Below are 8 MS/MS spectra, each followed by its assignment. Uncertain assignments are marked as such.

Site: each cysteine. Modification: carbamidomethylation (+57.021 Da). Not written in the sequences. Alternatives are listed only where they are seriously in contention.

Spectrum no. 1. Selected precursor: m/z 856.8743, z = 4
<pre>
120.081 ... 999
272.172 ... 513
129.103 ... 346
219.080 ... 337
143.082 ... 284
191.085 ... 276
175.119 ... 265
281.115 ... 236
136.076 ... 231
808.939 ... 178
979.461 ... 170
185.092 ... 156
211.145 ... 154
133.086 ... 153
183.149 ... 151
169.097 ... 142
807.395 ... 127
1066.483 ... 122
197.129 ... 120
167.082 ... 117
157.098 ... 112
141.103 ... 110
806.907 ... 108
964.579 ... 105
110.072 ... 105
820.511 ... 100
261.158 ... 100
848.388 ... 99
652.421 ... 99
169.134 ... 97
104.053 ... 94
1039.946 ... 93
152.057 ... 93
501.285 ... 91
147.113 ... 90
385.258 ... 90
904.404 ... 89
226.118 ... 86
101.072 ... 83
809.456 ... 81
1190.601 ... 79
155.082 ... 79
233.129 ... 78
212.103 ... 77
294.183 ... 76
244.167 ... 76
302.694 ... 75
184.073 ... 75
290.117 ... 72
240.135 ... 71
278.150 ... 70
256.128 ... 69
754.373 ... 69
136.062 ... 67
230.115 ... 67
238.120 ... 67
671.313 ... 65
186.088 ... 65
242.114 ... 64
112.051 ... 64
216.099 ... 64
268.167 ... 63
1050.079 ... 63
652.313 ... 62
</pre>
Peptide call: SMAPSMASASGMRS[Phospho]PPTPGSPYQSPTEHNEPR picked at isotope +2 (very weak) or SMAPSMASASGMRSPPT[Phospho]PGSPYQSPTEHNEPR picked at isotope +2 (very weak) or SMAPS[Phospho]MASASGMRSPPTPGSPYQSPTEHNEPR picked at isotope +2 (very weak) or SMAPSMAS[Phospho]ASGMRSPPTPGSPYQSPTEHNEPR picked at isotope +2 (very weak)
Marked peaks (first sequence):
  101.072 imm. Q
  104.053 imm. M
  110.072 imm. H
  136.076 imm. Y
  175.119 y1
  191.085 a2
  212.103 internal ASA-H2O
  216.099 internal ASG
  219.080 b2
  230.115 internal ASA
  238.120 internal APS-H2O
  242.114 internal PGS
  256.128 internal APS
  272.172 y2
  290.117 b3
  652.313 y5
  848.388 y15++
  979.461 y8
  1066.483 y9

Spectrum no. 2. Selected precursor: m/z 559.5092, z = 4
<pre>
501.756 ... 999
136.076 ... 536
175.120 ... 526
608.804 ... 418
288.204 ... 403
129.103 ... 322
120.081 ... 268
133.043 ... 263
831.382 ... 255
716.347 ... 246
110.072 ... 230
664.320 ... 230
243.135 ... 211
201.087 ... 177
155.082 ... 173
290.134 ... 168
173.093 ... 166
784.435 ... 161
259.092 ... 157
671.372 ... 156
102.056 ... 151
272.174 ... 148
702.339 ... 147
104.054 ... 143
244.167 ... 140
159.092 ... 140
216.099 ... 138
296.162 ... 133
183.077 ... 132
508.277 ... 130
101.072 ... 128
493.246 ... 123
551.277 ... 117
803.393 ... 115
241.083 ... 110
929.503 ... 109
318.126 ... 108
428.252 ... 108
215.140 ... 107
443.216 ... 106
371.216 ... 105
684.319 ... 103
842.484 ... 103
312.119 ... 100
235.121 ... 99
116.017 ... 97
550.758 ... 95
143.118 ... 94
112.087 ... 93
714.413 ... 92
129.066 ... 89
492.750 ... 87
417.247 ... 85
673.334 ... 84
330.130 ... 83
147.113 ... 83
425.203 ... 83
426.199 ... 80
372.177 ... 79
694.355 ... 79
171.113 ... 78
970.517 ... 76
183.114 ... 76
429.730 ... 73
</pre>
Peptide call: EALEEACSQVDGSFWHGRR picked at isotope +1 (strong)
Marked peaks:
  101.072 imm. Q
  102.056 a1
  110.072 imm. H
  112.087 imm. R-NH3
  120.081 imm. F
  133.043 imm. C(cam)
  159.092 imm. W
  173.093 a2
  175.120 y1
  183.077 b2-H2O
  201.087 b2
  215.140 internal LE-CO
  216.099 internal SQ
  241.083 internal EE-H2O
  243.135 internal LE
  259.092 internal EE
  296.162 b3-H2O
  312.119 internal EEA-H2O
  330.130 internal EEA
  371.216 y3-NH3
  372.177 internal LEE
  425.203 b4-H2O
  429.730 y6++
  443.216 b4
  492.750 y8-H2O++
  493.246 y8-NH3++
  501.756 y8++
  508.277 y4-NH3
  550.758 y9-NH3++
  608.804 y10++
  664.320 y11-NH3++
  694.355 y5-NH3
  716.347 y12++

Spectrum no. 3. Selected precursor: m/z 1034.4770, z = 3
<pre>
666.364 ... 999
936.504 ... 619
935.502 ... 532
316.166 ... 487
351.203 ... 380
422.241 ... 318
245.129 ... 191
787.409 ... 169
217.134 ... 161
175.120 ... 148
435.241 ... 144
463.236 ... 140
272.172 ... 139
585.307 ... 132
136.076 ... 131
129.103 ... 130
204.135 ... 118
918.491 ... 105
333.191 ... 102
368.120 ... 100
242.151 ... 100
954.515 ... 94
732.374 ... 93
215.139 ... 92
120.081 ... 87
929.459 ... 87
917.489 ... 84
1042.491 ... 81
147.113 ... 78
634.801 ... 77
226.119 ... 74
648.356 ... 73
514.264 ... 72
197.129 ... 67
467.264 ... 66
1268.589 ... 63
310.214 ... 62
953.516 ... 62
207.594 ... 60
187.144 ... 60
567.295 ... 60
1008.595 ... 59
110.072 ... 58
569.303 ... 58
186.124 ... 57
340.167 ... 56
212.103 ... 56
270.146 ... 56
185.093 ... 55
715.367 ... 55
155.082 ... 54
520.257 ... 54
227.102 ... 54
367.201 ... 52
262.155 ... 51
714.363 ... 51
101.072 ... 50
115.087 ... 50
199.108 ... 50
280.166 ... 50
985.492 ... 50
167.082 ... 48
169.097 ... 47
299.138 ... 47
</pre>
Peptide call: LTLQPGIDHTAMATGLN[Deamidated]PEGS[Phospho]EPASQQTR (very weak) or LTLQ[Deamidated]PGIDHTAMATGLNPEGS[Phospho]EPASQQTR (very weak) or LTLQPGIDHTAMATGLNPEGS[Phospho]EPASQQTR picked at isotope +1 (very weak)
Marked peaks (first sequence):
  101.072 imm. Q
  110.072 imm. H
  175.120 y1
  187.144 a2
  197.129 b2-H2O
  215.139 b2
  310.214 b3-H2O
  514.264 y4-H2O
  634.801 y12-H3PO4++
  787.409 y7
  1042.491 y10-H3PO4
  1268.589 y12-H3PO4

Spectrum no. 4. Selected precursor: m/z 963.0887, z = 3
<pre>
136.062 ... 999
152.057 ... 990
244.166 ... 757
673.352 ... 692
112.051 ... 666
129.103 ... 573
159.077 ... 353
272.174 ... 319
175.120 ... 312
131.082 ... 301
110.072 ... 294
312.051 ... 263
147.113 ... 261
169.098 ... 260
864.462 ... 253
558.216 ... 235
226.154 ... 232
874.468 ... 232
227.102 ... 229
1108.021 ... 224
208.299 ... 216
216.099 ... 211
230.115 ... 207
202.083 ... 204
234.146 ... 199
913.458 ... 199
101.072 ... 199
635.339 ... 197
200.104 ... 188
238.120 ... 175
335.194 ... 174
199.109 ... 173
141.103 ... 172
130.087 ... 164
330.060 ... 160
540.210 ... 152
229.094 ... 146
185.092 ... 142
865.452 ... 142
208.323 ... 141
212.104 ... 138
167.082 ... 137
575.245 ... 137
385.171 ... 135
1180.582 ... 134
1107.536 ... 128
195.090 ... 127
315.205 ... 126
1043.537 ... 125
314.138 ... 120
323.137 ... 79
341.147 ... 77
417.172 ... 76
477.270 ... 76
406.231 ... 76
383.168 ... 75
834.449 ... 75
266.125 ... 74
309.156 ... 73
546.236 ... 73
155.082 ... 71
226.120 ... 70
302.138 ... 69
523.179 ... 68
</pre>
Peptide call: SASNNTPGNNYSSSNIHSS[Phospho]TLPSSSAPK picked at isotope +1 (weak) or SASNNTPGNNYSSSNIHS[Phospho]STLPSSSAPK picked at isotope +1 (very weak) or SASNNTPGNNYSSSNIHSST[Phospho]LPSSSAPK picked at isotope +1 (very weak)
Marked peaks (first sequence):
  110.072 imm. H
  129.103 y1-H2O
  130.087 y1-NH3
  131.082 a2
  147.113 y1
  159.077 b2
  226.154 y2-H2O
  244.166 y2
  315.205 y3
  383.168 internal PGNN
  417.172 internal SNNT
  546.236 internal PGNNY
  558.216 b6-NH3
  575.245 b6
  673.352 y7
  1043.537 y11-H3PO4
  1107.536 y22-H3PO4++

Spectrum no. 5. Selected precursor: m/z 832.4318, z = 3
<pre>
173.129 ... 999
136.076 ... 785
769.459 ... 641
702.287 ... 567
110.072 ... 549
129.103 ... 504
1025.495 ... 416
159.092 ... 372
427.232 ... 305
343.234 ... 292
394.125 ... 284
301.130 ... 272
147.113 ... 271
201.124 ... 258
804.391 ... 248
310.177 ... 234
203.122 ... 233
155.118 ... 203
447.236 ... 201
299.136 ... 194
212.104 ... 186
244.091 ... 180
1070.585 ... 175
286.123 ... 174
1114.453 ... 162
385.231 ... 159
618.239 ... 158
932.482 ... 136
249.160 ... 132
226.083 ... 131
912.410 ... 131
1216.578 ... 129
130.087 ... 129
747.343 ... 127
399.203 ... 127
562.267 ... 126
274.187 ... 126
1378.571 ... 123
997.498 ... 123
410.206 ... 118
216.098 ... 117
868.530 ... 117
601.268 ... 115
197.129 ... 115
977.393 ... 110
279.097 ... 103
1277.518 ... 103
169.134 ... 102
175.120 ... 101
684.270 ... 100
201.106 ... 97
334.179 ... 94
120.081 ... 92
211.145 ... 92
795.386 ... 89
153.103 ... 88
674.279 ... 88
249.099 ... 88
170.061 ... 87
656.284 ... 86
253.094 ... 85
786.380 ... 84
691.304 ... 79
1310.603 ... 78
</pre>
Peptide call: VMCSSHPLLPMGLSDVPNSKPVK picked at isotope +2 (strong)
Marked peaks:
  110.072 imm. H
  129.103 y1-H2O
  130.087 y1-NH3
  147.113 y1
  203.122 a2
  286.123 internal PMG
  299.136 internal PNS
  343.234 y3
  385.231 y7++
  427.232 internal PNSK
  601.268 internal PMGLSD
  684.270 b6-H2O
  769.459 y7
  868.530 y8
  912.410 b8
  997.498 a9
  1025.495 b9
  1070.585 y10
  1310.603 b12

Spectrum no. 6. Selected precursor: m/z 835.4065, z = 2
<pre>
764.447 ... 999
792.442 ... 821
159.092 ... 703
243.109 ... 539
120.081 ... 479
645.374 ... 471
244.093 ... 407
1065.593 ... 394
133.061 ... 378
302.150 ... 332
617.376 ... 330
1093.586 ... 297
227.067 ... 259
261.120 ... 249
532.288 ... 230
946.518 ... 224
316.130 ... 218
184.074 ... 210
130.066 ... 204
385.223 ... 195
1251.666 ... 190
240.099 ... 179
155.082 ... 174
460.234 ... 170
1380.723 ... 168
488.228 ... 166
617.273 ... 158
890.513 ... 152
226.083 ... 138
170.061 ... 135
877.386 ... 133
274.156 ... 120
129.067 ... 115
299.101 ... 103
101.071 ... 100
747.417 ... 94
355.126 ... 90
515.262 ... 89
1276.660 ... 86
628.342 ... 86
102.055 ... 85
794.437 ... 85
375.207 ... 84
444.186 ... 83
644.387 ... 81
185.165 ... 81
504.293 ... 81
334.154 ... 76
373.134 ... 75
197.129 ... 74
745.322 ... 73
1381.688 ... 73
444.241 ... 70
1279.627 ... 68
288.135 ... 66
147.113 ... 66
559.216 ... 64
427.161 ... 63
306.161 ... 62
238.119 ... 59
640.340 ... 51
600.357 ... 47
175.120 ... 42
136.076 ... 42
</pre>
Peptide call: RVEFLFPGFWEQN picked at isotope +1 (very strong)
Marked peaks:
  101.071 imm. Q
  102.055 imm. E
  120.081 imm. F
  133.061 y1
  155.082 internal PG
  159.092 imm. W
  243.109 y2-H2O
  244.093 y2-NH3
  261.120 y2
  288.135 internal WE-CO
  302.150 internal FPG
  306.161 internal FW-CO
  316.130 internal WE
  334.154 internal FW
  373.134 y3-NH3
  385.223 b3
  444.186 internal WEQ
  488.228 internal PGFW
  504.293 a4
  515.262 b4-NH3
  532.288 b4
  559.216 y4-NH3
  617.273 internal PGFWE
  617.376 a5
  628.342 b5-NH3
  640.340 b10++
  645.374 b5
  764.447 a6
  792.442 b6
  877.386 y7
  946.518 b8
  1065.593 a9
  1093.586 b9

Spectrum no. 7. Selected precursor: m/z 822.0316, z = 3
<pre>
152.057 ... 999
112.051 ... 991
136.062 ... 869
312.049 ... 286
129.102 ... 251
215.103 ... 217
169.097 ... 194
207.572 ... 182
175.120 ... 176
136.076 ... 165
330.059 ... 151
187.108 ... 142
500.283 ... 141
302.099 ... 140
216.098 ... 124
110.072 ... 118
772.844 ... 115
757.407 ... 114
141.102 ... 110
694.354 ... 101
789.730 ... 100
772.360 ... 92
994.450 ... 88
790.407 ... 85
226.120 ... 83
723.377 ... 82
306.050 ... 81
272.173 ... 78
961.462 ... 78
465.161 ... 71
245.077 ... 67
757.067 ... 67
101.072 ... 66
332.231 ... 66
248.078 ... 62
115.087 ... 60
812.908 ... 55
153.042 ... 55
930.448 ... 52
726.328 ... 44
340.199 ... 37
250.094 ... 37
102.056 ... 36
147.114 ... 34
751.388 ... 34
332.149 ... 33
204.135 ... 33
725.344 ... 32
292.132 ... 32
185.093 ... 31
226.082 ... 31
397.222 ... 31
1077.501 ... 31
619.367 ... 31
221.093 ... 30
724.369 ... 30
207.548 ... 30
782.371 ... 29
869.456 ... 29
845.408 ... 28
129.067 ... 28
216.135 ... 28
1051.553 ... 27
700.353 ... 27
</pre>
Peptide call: VDEGYISQGPNKT[Phospho]PDTSM[Oxidation]DKGK picked at isotope +1 (moderate)
Marked peaks:
  101.072 imm. Q
  102.056 imm. E
  129.102 y1-H2O
  136.076 imm. Y
  147.114 y1
  187.108 a2
  204.135 y2
  215.103 b2
  332.231 y3
  726.328 b13-H2O++
  782.371 y7
  994.450 y9
  1077.501 y10-H3PO4

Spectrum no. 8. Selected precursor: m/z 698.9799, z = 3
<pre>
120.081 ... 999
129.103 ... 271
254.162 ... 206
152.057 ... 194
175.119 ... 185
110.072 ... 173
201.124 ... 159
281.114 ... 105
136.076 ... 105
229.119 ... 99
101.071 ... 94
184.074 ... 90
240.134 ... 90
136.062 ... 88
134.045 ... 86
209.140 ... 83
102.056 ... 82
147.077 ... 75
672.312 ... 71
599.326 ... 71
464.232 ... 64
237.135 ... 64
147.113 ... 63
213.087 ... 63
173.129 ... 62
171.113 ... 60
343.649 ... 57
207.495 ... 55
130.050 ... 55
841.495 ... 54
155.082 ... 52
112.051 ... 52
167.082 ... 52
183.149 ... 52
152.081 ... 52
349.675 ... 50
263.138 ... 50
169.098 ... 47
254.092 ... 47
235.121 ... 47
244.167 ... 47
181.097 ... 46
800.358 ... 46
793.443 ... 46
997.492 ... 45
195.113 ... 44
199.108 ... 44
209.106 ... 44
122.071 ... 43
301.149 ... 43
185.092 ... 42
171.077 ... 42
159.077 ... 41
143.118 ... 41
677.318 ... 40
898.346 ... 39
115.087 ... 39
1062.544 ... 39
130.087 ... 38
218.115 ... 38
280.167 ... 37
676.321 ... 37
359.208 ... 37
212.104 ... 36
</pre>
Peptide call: RPS[Phospho]AYDQPTGLEPHMSAR picked at isotope +2 (moderate)
Marked peaks:
  101.071 imm. Q
  102.056 imm. E
  110.072 imm. H
  136.076 imm. Y
  175.119 y1
  237.135 b2-NH3
  254.162 b2
  301.149 y5++
  349.675 y6++
  464.232 y4
  672.312 b6-H3PO4
  898.346 b7
  997.492 y9

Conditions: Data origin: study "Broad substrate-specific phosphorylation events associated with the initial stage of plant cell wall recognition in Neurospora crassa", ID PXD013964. The sample was obtained from Neurospora crassa. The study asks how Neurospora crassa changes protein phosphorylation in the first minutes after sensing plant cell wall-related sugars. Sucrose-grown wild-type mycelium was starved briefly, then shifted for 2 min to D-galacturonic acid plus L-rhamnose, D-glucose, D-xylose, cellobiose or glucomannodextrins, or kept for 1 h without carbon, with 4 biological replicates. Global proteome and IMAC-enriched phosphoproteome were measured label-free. The protease here was trypsin. Tandem mass spectra were obtained on Q Exactive.